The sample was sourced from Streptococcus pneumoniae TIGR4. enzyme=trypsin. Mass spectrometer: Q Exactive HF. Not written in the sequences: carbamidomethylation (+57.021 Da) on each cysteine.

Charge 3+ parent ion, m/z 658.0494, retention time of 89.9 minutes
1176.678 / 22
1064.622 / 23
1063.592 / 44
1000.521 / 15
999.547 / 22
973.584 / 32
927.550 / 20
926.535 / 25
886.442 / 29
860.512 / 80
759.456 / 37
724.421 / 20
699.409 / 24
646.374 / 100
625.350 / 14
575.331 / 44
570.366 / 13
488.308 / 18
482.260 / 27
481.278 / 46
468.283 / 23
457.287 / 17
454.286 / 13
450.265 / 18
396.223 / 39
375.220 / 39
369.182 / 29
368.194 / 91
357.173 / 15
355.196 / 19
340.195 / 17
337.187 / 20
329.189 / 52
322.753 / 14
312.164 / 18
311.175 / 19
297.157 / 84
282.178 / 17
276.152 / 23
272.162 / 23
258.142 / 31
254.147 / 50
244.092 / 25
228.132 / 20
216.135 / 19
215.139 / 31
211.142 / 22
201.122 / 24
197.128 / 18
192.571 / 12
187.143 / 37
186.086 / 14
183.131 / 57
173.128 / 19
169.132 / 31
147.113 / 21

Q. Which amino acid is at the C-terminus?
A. Residue: lysine (K).

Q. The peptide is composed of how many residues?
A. 18 residues in total.

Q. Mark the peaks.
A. {"y_1": 147.113, "b_2": 216.135, "internal IAS-18": 254.147, "y_2-18": 258.142, "internal IAS": 272.162, "y_2": 276.152, "b_3-18": 312.164, "internal NEL": 357.173, "y_3": 375.220, "y_4": 488.308, "y_5": 575.331, "y_6": 646.374, "b_13^2": 699.409, "y_7": 759.456, "y_8": 860.512, "y_9": 973.584, "b_9": 999.547}

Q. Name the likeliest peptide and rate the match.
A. SKNLTVNELLTIASLVEK
Estimated confidence: 99%